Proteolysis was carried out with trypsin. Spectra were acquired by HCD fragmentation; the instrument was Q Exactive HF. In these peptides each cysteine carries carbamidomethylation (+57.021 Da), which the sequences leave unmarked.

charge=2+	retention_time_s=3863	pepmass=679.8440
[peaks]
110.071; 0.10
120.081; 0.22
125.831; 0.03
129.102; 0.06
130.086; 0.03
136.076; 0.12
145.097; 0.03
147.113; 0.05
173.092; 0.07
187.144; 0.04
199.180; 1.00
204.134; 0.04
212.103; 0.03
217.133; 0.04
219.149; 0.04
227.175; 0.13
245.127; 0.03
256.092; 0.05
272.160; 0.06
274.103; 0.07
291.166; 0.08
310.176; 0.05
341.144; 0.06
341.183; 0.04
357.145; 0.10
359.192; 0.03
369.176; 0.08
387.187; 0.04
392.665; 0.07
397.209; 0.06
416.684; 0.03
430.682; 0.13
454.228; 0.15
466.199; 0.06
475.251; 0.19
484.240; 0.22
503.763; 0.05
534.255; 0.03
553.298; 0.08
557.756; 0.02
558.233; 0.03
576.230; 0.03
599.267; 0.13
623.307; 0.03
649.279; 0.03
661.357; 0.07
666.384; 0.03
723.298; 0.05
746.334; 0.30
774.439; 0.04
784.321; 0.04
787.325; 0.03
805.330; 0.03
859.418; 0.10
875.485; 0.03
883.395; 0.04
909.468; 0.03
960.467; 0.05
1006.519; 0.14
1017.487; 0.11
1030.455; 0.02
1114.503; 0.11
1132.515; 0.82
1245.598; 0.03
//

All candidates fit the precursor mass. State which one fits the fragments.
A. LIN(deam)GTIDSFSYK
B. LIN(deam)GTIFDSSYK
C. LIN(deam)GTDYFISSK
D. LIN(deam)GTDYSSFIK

B

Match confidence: confident
Marked peaks: 120.081 -> Imm-F, 129.102 -> y1-H2O, 130.086 -> y1-NH3, 136.076 -> Imm-Y, 147.113 -> y1, 199.180 -> a2, 227.175 -> b2, 256.092 -> internal N(deam)GT-H2O, 272.160 -> internal GTI, 274.103 -> internal N(deam)GT, 310.176 -> y2, 387.187 -> internal IN(deam)GT, 397.209 -> y3, 484.240 -> y4, 557.756 -> y10-H2O++, 599.267 -> y5, 623.307 -> y11++, 746.334 -> y6, 859.418 -> y7, 960.467 -> y8, 1017.487 -> y9, 1114.503 -> y10-H2O, 1132.515 -> y10, 1245.598 -> y11